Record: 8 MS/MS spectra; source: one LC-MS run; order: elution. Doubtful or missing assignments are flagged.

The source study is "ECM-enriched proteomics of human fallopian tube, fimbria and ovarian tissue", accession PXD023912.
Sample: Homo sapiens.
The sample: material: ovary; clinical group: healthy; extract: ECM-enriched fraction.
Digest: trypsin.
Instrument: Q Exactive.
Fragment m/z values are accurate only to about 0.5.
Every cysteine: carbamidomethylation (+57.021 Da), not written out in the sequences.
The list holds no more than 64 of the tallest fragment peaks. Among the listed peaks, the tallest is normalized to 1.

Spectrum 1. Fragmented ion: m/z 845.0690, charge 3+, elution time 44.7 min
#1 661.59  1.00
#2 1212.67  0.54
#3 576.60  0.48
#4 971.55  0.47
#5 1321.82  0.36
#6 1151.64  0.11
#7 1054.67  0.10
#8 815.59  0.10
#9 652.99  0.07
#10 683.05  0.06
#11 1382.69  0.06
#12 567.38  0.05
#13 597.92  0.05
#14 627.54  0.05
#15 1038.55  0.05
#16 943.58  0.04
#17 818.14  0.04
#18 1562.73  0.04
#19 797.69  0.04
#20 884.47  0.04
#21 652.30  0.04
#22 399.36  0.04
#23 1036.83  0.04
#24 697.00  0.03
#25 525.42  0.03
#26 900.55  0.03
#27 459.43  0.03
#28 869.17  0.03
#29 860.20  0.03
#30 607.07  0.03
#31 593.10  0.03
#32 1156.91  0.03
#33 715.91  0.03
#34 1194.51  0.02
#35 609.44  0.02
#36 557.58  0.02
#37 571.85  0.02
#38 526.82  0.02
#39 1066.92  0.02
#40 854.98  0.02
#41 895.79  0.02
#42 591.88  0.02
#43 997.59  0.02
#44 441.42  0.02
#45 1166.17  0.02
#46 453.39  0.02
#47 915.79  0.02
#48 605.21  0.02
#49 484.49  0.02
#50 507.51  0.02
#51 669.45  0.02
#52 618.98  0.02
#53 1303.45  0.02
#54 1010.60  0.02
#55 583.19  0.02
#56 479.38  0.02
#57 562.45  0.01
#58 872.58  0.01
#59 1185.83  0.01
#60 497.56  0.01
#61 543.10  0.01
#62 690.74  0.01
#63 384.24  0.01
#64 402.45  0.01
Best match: GDRGETGAVGAP(ox)GAP(ox)GPP(ox)GSP(ox)GPAGPTGK
Confidence: 65%
Not ruled out: GDRGETGAVGAP(ox)GAP(ox)GP(ox)PGSP(ox)GPAGPTGK (confidence 5%); another sequence or form (confidence 30%)
Explained peaks (top candidate):
#1 661.59  1.00 "y15 2+"
#2 1212.67  0.54 "b14"
#3 576.60  0.48 "y13 2+"
#4 971.55  0.47 "b11"
#5 1321.82  0.36 "y15"
#6 1151.64  0.11 "y13"
#7 1054.67  0.10 "y12"
#8 815.59  0.10 "a9"
#9 652.99  0.07 "none"
#10 683.05  0.06 "b16-H2O 2+"
#11 1382.69  0.06 "b16"
#12 567.38  0.05 "none"
#13 597.92  0.05 "b14-H2O 2+"
#14 627.54  0.05 "y7"
#15 1038.55  0.05 "none"
#16 943.58  0.04 "a11"
#17 818.14  0.04 "none"
#18 1562.73  0.04 "y18"
#19 797.69  0.04 "none"
#20 884.47  0.04 "y10"
#21 652.30  0.04 "none"
#22 399.36  0.04 "y9 2+"
#23 1036.83  0.04 "none"
#24 697.00  0.03 "y16 2+"
#25 525.42  0.03 "none"
#26 900.55  0.03 "b10"
#27 459.43  0.03 "y5"
#28 869.17  0.03 "b20 2+"
#29 860.20  0.03 "none"
#30 607.07  0.03 "b14 2+"
#31 593.10  0.03 "none"
#32 1156.91  0.03 "none"
#33 715.91  0.03 "none"
#34 1194.51  0.02 "none"
#35 609.44  0.02 "y7-H2O"
#36 557.58  0.02 "none"
#37 571.85  0.02 "none"
#38 526.82  0.02 "none"
#39 1066.92  0.02 "b25 2+"
#40 854.98  0.02 "none"
#41 895.79  0.02 "y21 2+"
#42 591.88  0.02 "none"
#43 997.59  0.02 "none"
#44 441.42  0.02 "none"
#45 1166.17  0.02 "none"
#46 453.39  0.02 "none"
#47 915.79  0.02 "none"
#48 605.21  0.02 "none"
#49 484.49  0.02 "none"
#50 507.51  0.02 "none"
#51 669.45  0.02 "none"
#52 618.98  0.02 "none"
#53 1303.45  0.02 "none"
#54 1010.60  0.02 "none"
#55 583.19  0.02 "none"
#56 479.38  0.02 "none"
#57 562.45  0.01 "none"
#58 872.58  0.01 "none"
#59 1185.83  0.01 "none"
#60 497.56  0.01 "none"
#61 543.10  0.01 "none"
#62 690.74  0.01 "none"
#63 384.24  0.01 "none"
#64 402.45  0.01 "none"

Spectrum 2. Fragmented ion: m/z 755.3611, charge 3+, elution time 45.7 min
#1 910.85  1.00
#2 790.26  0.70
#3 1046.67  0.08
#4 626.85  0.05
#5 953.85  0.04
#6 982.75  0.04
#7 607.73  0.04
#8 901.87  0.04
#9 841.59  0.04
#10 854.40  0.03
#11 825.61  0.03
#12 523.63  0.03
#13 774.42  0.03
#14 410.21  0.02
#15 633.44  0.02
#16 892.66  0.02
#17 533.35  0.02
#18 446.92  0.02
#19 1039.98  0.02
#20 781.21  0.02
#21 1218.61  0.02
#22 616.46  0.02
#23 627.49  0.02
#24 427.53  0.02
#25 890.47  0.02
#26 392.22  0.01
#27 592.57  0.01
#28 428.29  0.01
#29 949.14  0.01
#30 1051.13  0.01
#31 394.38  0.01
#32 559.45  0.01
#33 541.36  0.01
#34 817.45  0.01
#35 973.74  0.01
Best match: GENGSP(ox)GAPGAP(ox)GHPGPP(ox)GPVGPAGK
Confidence: 20%
Not ruled out: GENGSP(ox)GAP(ox)GAPGHPGPP(ox)GPVGPAGK (confidence 10%); another sequence or form (confidence 70%)
Explained peaks (top candidate):
#1 910.85  1.00 "y21 2+"
#2 790.26  0.70 "y18 2+"
#3 1046.67  0.08 "y12"
#4 626.85  0.05 "none"
#5 953.85  0.04 "y22 2+"
#6 982.75  0.04 "y23 2+"
#7 607.73  0.04 "none"
#8 901.87  0.04 "none"
#9 841.59  0.04 "none"
#10 854.40  0.03 "y20 2+"
#11 825.61  0.03 "y19 2+"
#12 523.63  0.03 "none"
#13 774.42  0.03 "none"
#14 410.21  0.02 "none"
#15 633.44  0.02 "none"
#16 892.66  0.02 "y10"
#17 533.35  0.02 "none"
#18 446.92  0.02 "y10 2+"
#19 1039.98  0.02 "y24 2+"
#20 781.21  0.02 "none"
#21 1218.61  0.02 "b14"
#22 616.46  0.02 "none"
#23 627.49  0.02 "none"
#24 427.53  0.02 "none"
#25 890.47  0.02 "none"
#26 392.22  0.01 "none"
#27 592.57  0.01 "none"
#28 428.29  0.01 "none"
#29 949.14  0.01 "none"
#30 1051.13  0.01 "none"
#31 394.38  0.01 "none"
#32 559.45  0.01 "none"
#33 541.36  0.01 "none"
#34 817.45  0.01 "none"
#35 973.74  0.01 "none"

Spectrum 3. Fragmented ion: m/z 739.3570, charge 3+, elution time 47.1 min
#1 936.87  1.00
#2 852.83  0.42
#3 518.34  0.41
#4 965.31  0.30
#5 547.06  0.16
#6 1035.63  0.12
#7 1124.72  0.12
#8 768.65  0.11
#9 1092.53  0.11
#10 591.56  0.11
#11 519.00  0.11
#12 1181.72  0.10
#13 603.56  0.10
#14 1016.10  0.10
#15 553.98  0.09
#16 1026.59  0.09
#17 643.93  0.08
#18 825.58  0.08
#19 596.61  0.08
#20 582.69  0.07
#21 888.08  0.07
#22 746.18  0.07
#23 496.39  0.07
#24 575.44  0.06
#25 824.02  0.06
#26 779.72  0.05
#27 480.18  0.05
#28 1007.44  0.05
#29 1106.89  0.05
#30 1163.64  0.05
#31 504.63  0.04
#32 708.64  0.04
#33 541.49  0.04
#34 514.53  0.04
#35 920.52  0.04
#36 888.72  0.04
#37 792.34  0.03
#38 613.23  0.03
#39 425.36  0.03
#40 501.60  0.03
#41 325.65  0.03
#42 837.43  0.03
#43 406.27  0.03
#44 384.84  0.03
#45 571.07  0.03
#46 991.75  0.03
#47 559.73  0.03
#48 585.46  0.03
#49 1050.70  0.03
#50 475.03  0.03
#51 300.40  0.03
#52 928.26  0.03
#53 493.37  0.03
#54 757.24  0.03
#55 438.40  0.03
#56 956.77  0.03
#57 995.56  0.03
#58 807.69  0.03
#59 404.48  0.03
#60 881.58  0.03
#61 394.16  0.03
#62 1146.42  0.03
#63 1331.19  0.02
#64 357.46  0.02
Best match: GETGPAGRP(ox)GEVGPP(ox)GPP(ox)GPAGEK
Confidence: 65%
Not ruled out: another sequence or form (confidence 35%)
Explained peaks:
#1 936.87  1.00 "y20 2+"
#2 852.83  0.42 "y18 2+"
#3 518.34  0.41 "y11 2+"
#4 965.31  0.30 "y21 2+"
#5 547.06  0.16 "y12 2+"
#6 1035.63  0.12 "y11"
#7 1124.72  0.12 "b12"
#8 768.65  0.11 "y8"
#9 1092.53  0.11 "y12"
#10 591.56  0.11 "b13 2+"
#11 519.00  0.11 "none"
#12 1181.72  0.10 "b13"
#13 603.56  0.10 "none"
#14 1016.10  0.10 "none"
#15 553.98  0.09 "b12-H2O 2+"
#16 1026.59  0.09 "b23-H2O 2+"
#17 643.93  0.08 "y21 3+"
#18 825.58  0.08 "y9"
#19 596.61  0.08 "y13 2+"
#20 582.69  0.07 "none"
#21 888.08  0.07 "y19 2+"
#22 746.18  0.07 "y16 2+"
#23 496.39  0.07 "none"
#24 575.44  0.06 "none"
#25 824.02  0.06 "y17 2+"
#26 779.72  0.05 "none"
#27 480.18  0.05 "none"
#28 1007.44  0.05 "none"
#29 1106.89  0.05 "none"
#30 1163.64  0.05 "b13-H2O"
#31 504.63  0.04 "none"
#32 708.64  0.04 "none"
#33 541.49  0.04 "none"
#34 514.53  0.04 "none"
#35 920.52  0.04 "none"
#36 888.72  0.04 "none"
#37 792.34  0.03 "none"
#38 613.23  0.03 "none"
#39 425.36  0.03 "none"
#40 501.60  0.03 "none"
#41 325.65  0.03 "none"
#42 837.43  0.03 "none"
#43 406.27  0.03 "none"
#44 384.84  0.03 "y8 2+"
#45 571.07  0.03 "none"
#46 991.75  0.03 "none"
#47 559.73  0.03 "none"
#48 585.46  0.03 "none"
#49 1050.70  0.03 "none"
#50 475.03  0.03 "none"
#51 300.40  0.03 "none"
#52 928.26  0.03 "none"
#53 493.37  0.03 "none"
#54 757.24  0.03 "none"
#55 438.40  0.03 "none"
#56 956.77  0.03 "none"
#57 995.56  0.03 "none"
#58 807.69  0.03 "none"
#59 404.48  0.03 "none"
#60 881.58  0.03 "none"
#61 394.16  0.03 "none"
#62 1146.42  0.03 "none"
#63 1331.19  0.02 "none"
#64 357.46  0.02 "none"

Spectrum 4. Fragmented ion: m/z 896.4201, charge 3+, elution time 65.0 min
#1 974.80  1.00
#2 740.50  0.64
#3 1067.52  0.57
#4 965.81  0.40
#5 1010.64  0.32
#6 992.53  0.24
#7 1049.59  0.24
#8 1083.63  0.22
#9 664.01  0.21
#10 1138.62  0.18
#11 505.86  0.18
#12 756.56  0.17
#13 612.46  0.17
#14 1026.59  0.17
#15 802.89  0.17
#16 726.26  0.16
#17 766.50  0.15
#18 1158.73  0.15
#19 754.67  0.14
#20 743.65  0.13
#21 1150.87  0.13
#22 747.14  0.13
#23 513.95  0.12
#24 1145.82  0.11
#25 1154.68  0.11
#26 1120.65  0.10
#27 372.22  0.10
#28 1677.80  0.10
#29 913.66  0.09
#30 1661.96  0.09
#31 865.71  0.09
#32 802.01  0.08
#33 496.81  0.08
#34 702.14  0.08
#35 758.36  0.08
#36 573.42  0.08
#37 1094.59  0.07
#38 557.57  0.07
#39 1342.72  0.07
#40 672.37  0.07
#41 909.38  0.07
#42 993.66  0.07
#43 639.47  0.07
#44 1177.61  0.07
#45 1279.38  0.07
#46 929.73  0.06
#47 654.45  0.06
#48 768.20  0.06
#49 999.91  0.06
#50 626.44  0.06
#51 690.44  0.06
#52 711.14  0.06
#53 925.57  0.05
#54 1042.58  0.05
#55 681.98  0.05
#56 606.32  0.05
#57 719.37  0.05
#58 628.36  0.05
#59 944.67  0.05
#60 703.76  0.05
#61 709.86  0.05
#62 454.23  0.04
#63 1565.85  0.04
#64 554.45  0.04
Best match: GAPGDRGEP(ox)GPP(ox)GPAGFAGPP(ox)GADGQPGAK
Confidence: 50%
Not ruled out: GAP(ox)GDRGEP(ox)GPPGPAGFAGPP(ox)GADGQPGAK (confidence 5%); another sequence or form (confidence 45%)
Explained peaks (top candidate):
#1 974.80  1.00 "y22 2+"
#2 740.50  0.64 "b8"
#3 1067.52  0.57 "y12 or y24 2+"
#4 965.81  0.40 "y22-H2O 2+"
#5 1010.64  0.32 "y11"
#6 992.53  0.24 "y11-H2O"
#7 1049.59  0.24 "y12-H2O"
#8 1083.63  0.22 "none"
#9 664.01  0.21 "none"
#10 1138.62  0.18 "y13"
#11 505.86  0.18 "y11 2+"
#12 756.56  0.17 "none"
#13 612.46  0.17 "none"
#14 1026.59  0.17 "none"
#15 802.89  0.17 "none"
#16 726.26  0.16 "none"
#17 766.50  0.15 "b17-H2O 2+"
#18 1158.73  0.15 "b26 2+"
#19 754.67  0.14 "none"
#20 743.65  0.13 "y8"
#21 1150.87  0.13 "none"
#22 747.14  0.13 "y17-H2O 2+"
#23 513.95  0.12 "none"
#24 1145.82  0.11 "y25 2+"
#25 1154.68  0.11 "none"
#26 1120.65  0.10 "b12"
#27 372.22  0.10 "y4 or y8 2+"
#28 1677.80  0.10 "b19"
#29 913.66  0.09 "y10"
#30 1661.96  0.09 "none"
#31 865.71  0.09 "none"
#32 802.01  0.08 "b18-H2O 2+"
#33 496.81  0.08 "none"
#34 702.14  0.08 "b16 2+"
#35 758.36  0.08 "none"
#36 573.42  0.08 "none"
#37 1094.59  0.07 "b25 2+"
#38 557.57  0.07 "y6"
#39 1342.72  0.07 "y15"
#40 672.37  0.07 "y7"
#41 909.38  0.07 "none"
#42 993.66  0.07 "none"
#43 639.47  0.07 "none"
#44 1177.61  0.07 "b13"
#45 1279.38  0.07 "none"
#46 929.73  0.06 "none"
#47 654.45  0.06 "y7-H2O"
#48 768.20  0.06 "none"
#49 999.91  0.06 "none"
#50 626.44  0.06 "none"
#51 690.44  0.06 "none"
#52 711.14  0.06 "none"
#53 925.57  0.05 "none"
#54 1042.58  0.05 "none"
#55 681.98  0.05 "none"
#56 606.32  0.05 "none"
#57 719.37  0.05 "none"
#58 628.36  0.05 "none"
#59 944.67  0.05 "b21 2+"
#60 703.76  0.05 "none"
#61 709.86  0.05 "none"
#62 454.23  0.04 "none"
#63 1565.85  0.04 "none"
#64 554.45  0.04 "b6"

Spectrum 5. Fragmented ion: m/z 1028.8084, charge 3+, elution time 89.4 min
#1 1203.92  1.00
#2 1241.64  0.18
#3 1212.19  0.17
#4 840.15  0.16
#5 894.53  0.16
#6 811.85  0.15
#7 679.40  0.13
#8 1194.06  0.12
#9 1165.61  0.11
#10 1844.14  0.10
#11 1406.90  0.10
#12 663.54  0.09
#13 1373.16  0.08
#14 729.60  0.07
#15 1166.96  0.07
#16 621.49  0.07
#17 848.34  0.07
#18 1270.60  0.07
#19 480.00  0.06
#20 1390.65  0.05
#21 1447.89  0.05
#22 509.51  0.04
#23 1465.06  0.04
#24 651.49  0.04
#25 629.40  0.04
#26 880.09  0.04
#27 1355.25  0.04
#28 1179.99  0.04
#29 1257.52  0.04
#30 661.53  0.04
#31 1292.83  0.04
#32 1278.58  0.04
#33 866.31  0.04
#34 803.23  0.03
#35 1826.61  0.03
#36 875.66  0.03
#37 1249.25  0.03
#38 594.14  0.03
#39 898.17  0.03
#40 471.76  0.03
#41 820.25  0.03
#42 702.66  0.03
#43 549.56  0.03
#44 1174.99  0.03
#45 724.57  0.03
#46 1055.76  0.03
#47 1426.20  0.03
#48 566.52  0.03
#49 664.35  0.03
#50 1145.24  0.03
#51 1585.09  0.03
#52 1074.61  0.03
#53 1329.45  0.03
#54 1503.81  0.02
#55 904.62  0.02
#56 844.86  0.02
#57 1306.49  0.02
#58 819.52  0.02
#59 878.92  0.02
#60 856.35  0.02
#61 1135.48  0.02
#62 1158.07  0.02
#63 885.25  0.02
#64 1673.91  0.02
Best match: GLP(ox)GPP(ox)GAP(ox)GPQGFQGPPGEP(ox)GEP(ox)GASGPMGPR
Confidence: 30%
Not ruled out: another sequence or form (confidence 70%)
Explained peaks:
#1 1203.92  1.00 "y25 2+"
#2 1241.64  0.18 "y13"
#3 1212.19  0.17 "none"
#4 840.15  0.16 "y18 2+"
#5 894.53  0.16 "none"
#6 811.85  0.15 "y17 2+"
#7 679.40  0.13 "b8"
#8 1194.06  0.12 "none"
#9 1165.61  0.11 "none"
#10 1844.14  0.10 "b20"
#11 1406.90  0.10 "b15"
#12 663.54  0.09 "none"
#13 1373.16  0.08 "none"
#14 729.60  0.07 "none"
#15 1166.96  0.07 "none"
#16 621.49  0.07 "y13 2+"
#17 848.34  0.07 "none"
#18 1270.60  0.07 "none"
#19 480.00  0.06 "none"
#20 1390.65  0.05 "none"
#21 1447.89  0.05 "none"
#22 509.51  0.04 "none"
#23 1465.06  0.04 "none"
#24 651.49  0.04 "none"
#25 629.40  0.04 "none"
#26 880.09  0.04 "none"
#27 1355.25  0.04 "none"
#28 1179.99  0.04 "none"
#29 1257.52  0.04 "none"
#30 661.53  0.04 "b8-H2O"
#31 1292.83  0.04 "none"
#32 1278.58  0.04 "b14"
#33 866.31  0.04 "none"
#34 803.23  0.03 "none"
#35 1826.61  0.03 "none"
#36 875.66  0.03 "none"
#37 1249.25  0.03 "none"
#38 594.14  0.03 "none"
#39 898.17  0.03 "none"
#40 471.76  0.03 "none"
#41 820.25  0.03 "none"
#42 702.66  0.03 "none"
#43 549.56  0.03 "none"
#44 1174.99  0.03 "none"
#45 724.57  0.03 "none"
#46 1055.76  0.03 "none"
#47 1426.20  0.03 "none"
#48 566.52  0.03 "none"
#49 664.35  0.03 "none"
#50 1145.24  0.03 "none"
#51 1585.09  0.03 "none"
#52 1074.61  0.03 "b12"
#53 1329.45  0.03 "none"
#54 1503.81  0.02 "none"
#55 904.62  0.02 "none"
#56 844.86  0.02 "none"
#57 1306.49  0.02 "none"
#58 819.52  0.02 "none"
#59 878.92  0.02 "none"
#60 856.35  0.02 "none"
#61 1135.48  0.02 "none"
#62 1158.07  0.02 "none"
#63 885.25  0.02 "none"
#64 1673.91  0.02 "none"

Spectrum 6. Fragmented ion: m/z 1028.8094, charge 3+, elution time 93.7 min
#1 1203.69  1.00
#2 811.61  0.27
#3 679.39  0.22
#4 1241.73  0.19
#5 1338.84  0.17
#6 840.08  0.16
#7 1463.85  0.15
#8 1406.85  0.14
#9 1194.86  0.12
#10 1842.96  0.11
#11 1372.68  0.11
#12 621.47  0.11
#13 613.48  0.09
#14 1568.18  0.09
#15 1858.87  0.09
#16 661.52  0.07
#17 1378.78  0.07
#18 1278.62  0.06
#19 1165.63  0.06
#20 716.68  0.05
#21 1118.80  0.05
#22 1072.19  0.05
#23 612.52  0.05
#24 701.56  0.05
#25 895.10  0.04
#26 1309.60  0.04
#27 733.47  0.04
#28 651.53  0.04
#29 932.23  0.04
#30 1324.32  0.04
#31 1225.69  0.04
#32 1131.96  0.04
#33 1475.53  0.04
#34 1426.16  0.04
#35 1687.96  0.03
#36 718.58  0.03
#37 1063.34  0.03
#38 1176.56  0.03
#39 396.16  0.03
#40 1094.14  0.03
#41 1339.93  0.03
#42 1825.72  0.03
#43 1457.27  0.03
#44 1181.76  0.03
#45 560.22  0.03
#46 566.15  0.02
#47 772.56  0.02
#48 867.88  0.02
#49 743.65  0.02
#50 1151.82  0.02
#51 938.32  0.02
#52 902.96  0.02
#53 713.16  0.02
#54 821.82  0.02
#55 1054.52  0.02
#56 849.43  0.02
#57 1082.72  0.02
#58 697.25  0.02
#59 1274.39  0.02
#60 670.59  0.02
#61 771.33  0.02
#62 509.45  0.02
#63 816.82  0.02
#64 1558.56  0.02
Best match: GLP(ox)GPP(ox)GAP(ox)GPQGFQGPPGEP(ox)GEPGASGP(ox)MGPR
Confidence: 15%
Not ruled out: GLP(ox)GPP(ox)GAP(ox)GPQGFQGPPGEP(ox)GEPGASGPM(ox)GPR (confidence 10%); another sequence or form (confidence 75%)
Explained peaks (top candidate):
#1 1203.69  1.00 "y25 2+"
#2 811.61  0.27 "y17 2+"
#3 679.39  0.22 "b8"
#4 1241.73  0.19 "y13"
#5 1338.84  0.17 "none"
#6 840.08  0.16 "y18 2+"
#7 1463.85  0.15 "b16"
#8 1406.85  0.14 "b15"
#9 1194.86  0.12 "y25-H2O 2+"
#10 1842.96  0.11 "none"
#11 1372.68  0.11 "y29 2+"
#12 621.47  0.11 "y13 2+"
#13 613.48  0.09 "y6-NH3"
#14 1568.18  0.09 "none"
#15 1858.87  0.09 "none"
#16 661.52  0.07 "b8-H2O"
#17 1378.78  0.07 "none"
#18 1278.62  0.06 "b14"
#19 1165.63  0.06 "none"
#20 716.68  0.05 "none"
#21 1118.80  0.05 "y23 2+"
#22 1072.19  0.05 "b23 2+"
#23 612.52  0.05 "none"
#24 701.56  0.05 "none"
#25 895.10  0.04 "y19-H2O 2+"
#26 1309.60  0.04 "none"
#27 733.47  0.04 "none"
#28 651.53  0.04 "none"
#29 932.23  0.04 "none"
#30 1324.32  0.04 "y28 2+"
#31 1225.69  0.04 "none"
#32 1131.96  0.04 "none"
#33 1475.53  0.04 "none"
#34 1426.16  0.04 "none"
#35 1687.96  0.03 "none"
#36 718.58  0.03 "none"
#37 1063.34  0.03 "none"
#38 1176.56  0.03 "none"
#39 396.16  0.03 "none"
#40 1094.14  0.03 "none"
#41 1339.93  0.03 "none"
#42 1825.72  0.03 "none"
#43 1457.27  0.03 "none"
#44 1181.76  0.03 "none"
#45 560.22  0.03 "none"
#46 566.15  0.02 "none"
#47 772.56  0.02 "none"
#48 867.88  0.02 "none"
#49 743.65  0.02 "none"
#50 1151.82  0.02 "none"
#51 938.32  0.02 "none"
#52 902.96  0.02 "none"
#53 713.16  0.02 "none"
#54 821.82  0.02 "none"
#55 1054.52  0.02 "y11-NH3"
#56 849.43  0.02 "none"
#57 1082.72  0.02 "none"
#58 697.25  0.02 "none"
#59 1274.39  0.02 "none"
#60 670.59  0.02 "none"
#61 771.33  0.02 "none"
#62 509.45  0.02 "none"
#63 816.82  0.02 "none"
#64 1558.56  0.02 "none"

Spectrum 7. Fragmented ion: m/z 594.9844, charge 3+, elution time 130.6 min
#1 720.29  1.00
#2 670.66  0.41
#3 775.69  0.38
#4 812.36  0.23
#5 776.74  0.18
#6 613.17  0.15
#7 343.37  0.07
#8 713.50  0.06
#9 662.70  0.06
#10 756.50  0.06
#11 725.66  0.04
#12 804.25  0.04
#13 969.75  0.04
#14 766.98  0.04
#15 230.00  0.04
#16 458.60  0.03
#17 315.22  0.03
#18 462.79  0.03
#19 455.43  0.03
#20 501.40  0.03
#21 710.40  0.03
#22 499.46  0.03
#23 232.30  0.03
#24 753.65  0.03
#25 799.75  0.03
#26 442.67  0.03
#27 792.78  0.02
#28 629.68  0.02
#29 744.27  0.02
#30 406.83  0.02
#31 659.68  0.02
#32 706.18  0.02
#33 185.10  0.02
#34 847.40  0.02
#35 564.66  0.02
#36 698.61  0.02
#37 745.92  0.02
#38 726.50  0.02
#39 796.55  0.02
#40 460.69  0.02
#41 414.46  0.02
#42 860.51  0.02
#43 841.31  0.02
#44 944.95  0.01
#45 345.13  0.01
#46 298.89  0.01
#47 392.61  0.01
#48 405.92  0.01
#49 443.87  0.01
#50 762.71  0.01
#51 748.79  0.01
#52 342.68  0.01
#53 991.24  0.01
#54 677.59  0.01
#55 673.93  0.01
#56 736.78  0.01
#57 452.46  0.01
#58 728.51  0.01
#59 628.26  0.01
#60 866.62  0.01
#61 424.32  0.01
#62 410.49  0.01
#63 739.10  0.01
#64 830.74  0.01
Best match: GSGGAAGAPGERGRTGPLGR via the M+2 peak
Confidence: 85%
Not ruled out: another sequence or form (confidence 15%)
Residues the ladder does not order: G1-G7, A8-E11, R12-G13, R14-T15, P17-L18
Explained peaks:
#1 720.29  1.00 "none"
#2 670.66  0.41 "b16 2+"
#3 775.69  0.38 "b18 2+"
#4 812.36  0.23 "b11"
#5 776.74  0.18 "none"
#6 613.17  0.15 "none"
#7 343.37  0.07 "none"
#8 713.50  0.06 "none"
#9 662.70  0.06 "y13 2+"
#10 756.50  0.06 "y7"
#11 725.66  0.04 "none"
#12 804.25  0.04 "b19 2+"
#13 969.75  0.04 "y9"
#14 766.98  0.04 "none"
#15 230.00  0.04 "none"
#16 458.60  0.03 "none"
#17 315.22  0.03 "none"
#18 462.79  0.03 "none"
#19 455.43  0.03 "none"
#20 501.40  0.03 "a8"
#21 710.40  0.03 "none"
#22 499.46  0.03 "y5"
#23 232.30  0.03 "y2"
#24 753.65  0.03 "none"
#25 799.75  0.03 "none"
#26 442.67  0.03 "none"
#27 792.78  0.02 "none"
#28 629.68  0.02 "none"
#29 744.27  0.02 "none"
#30 406.83  0.02 "b11 2+"
#31 659.68  0.02 "none"
#32 706.18  0.02 "none"
#33 185.10  0.02 "none"
#34 847.40  0.02 "none"
#35 564.66  0.02 "none"
#36 698.61  0.02 "none"
#37 745.92  0.02 "none"
#38 726.50  0.02 "none"
#39 796.55  0.02 "none"
#40 460.69  0.02 "none"
#41 414.46  0.02 "none"
#42 860.51  0.02 "none"
#43 841.31  0.02 "none"
#44 944.95  0.01 "none"
#45 345.13  0.01 "none"
#46 298.89  0.01 "none"
#47 392.61  0.01 "none"
#48 405.92  0.01 "none"
#49 443.87  0.01 "none"
#50 762.71  0.01 "none"
#51 748.79  0.01 "none"
#52 342.68  0.01 "none"
#53 991.24  0.01 "none"
#54 677.59  0.01 "none"
#55 673.93  0.01 "none"
#56 736.78  0.01 "none"
#57 452.46  0.01 "none"
#58 728.51  0.01 "none"
#59 628.26  0.01 "none"
#60 866.62  0.01 "none"
#61 424.32  0.01 "none"
#62 410.49  0.01 "none"
#63 739.10  0.01 "none"
#64 830.74  0.01 "none"

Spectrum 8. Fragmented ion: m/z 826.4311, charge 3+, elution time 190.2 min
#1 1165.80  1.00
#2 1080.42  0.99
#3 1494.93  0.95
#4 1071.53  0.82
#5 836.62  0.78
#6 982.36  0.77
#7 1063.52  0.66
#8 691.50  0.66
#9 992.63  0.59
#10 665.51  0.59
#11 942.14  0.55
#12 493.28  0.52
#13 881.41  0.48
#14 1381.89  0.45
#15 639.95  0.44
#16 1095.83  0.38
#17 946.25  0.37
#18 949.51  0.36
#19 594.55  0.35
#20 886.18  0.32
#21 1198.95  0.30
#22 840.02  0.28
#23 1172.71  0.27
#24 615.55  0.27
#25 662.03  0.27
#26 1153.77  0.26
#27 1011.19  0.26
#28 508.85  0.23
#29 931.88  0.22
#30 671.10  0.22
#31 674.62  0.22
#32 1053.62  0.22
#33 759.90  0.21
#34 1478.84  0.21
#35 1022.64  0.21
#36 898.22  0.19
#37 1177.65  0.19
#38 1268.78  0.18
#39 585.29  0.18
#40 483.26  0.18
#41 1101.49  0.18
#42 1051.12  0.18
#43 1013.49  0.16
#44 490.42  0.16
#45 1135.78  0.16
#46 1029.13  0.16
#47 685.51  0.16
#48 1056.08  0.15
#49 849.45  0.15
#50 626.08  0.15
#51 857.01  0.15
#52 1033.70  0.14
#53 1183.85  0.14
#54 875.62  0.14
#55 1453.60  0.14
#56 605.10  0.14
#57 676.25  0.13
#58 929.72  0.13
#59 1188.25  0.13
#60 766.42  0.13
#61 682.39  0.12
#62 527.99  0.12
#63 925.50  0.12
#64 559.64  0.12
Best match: GLFPAVLNLASNALITTN(deam)ATCGEK via the M+1 peak
Confidence: 50%
Not ruled out: another sequence or form (confidence 50%)
Explained peaks:
#1 1165.80  1.00 "b23 2+"
#2 1080.42  0.99 "y21 2+"
#3 1494.93  0.95 "b15"
#4 1071.53  0.82 "none"
#5 836.62  0.78 "none"
#6 982.36  0.77 "y9"
#7 1063.52  0.66 "none"
#8 691.50  0.66 "b14 2+"
#9 992.63  0.59 "b20 2+"
#10 665.51  0.59 "y6"
#11 942.14  0.55 "b19 2+"
#12 493.28  0.52 "y4"
#13 881.41  0.48 "y8"
#14 1381.89  0.45 "b14"
#15 639.95  0.44 "none"
#16 1095.83  0.38 "y10"
#17 946.25  0.37 "none"
#18 949.51  0.36 "none"
#19 594.55  0.35 "y5"
#20 886.18  0.32 "none"
#21 1198.95  0.30 "none"
#22 840.02  0.28 "b17-H2O 2+"
#23 1172.71  0.27 "none"
#24 615.55  0.27 "none"
#25 662.03  0.27 "none"
#26 1153.77  0.26 "y22 2+"
#27 1011.19  0.26 "none"
#28 508.85  0.23 "none"
#29 931.88  0.22 "none"
#30 671.10  0.22 "none"
#31 674.62  0.22 "none"
#32 1053.62  0.22 "none"
#33 759.90  0.21 "none"
#34 1478.84  0.21 "none"
#35 1022.64  0.21 "none"
#36 898.22  0.19 "none"
#37 1177.65  0.19 "none"
#38 1268.78  0.18 "b13"
#39 585.29  0.18 "b6"
#40 483.26  0.18 "none"
#41 1101.49  0.18 "b22 2+"
#42 1051.12  0.18 "none"
#43 1013.49  0.16 "none"
#44 490.42  0.16 "none"
#45 1135.78  0.16 "none"
#46 1029.13  0.16 "none"
#47 685.51  0.16 "none"
#48 1056.08  0.15 "none"
#49 849.45  0.15 "b17 2+"
#50 626.08  0.15 "b13-H2O 2+"
#51 857.01  0.15 "none"
#52 1033.70  0.14 "none"
#53 1183.85  0.14 "none"
#54 875.62  0.14 "none"
#55 1453.60  0.14 "none"
#56 605.10  0.14 "y11 2+"
#57 676.25  0.13 "none"
#58 929.72  0.13 "none"
#59 1188.25  0.13 "none"
#60 766.42  0.13 "none"
#61 682.39  0.12 "none"
#62 527.99  0.12 "none"
#63 925.50  0.12 "b9"
#64 559.64  0.12 "none"